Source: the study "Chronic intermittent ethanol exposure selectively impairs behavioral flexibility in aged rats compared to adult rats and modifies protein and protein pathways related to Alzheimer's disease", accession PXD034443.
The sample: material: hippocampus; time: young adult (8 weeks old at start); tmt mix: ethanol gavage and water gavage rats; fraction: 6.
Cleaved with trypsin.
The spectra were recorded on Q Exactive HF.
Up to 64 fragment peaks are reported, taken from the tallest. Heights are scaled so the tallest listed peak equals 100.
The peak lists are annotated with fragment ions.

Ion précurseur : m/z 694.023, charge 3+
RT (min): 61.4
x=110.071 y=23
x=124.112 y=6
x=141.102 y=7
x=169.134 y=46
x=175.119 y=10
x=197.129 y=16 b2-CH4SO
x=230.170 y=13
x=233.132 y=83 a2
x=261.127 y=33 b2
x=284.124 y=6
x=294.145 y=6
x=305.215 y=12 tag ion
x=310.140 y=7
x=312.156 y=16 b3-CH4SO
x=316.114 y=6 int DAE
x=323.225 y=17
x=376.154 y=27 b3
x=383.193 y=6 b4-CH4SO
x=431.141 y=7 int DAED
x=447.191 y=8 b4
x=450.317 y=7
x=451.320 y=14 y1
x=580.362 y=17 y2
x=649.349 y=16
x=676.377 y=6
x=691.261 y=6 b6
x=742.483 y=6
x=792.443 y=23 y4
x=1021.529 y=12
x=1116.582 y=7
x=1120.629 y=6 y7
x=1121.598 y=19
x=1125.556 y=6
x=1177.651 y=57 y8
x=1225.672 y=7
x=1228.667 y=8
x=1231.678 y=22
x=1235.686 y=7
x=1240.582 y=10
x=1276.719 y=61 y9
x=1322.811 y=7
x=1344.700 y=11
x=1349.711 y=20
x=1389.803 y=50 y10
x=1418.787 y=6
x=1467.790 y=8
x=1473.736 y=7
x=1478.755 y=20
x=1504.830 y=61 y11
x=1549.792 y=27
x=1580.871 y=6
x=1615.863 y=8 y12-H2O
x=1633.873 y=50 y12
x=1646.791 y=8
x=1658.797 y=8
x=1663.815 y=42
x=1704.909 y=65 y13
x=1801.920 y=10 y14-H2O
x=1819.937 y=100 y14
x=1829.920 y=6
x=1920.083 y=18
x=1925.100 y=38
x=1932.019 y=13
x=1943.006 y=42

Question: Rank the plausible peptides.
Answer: M(ox)LDAEDIVGTARPDEK(tmtpro) (0.99)

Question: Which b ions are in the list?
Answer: b2, b3, b4 and b6.

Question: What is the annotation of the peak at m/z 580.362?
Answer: For m/z 580.362, the assignment is y2: the last 2 residues (EK), charge 1+.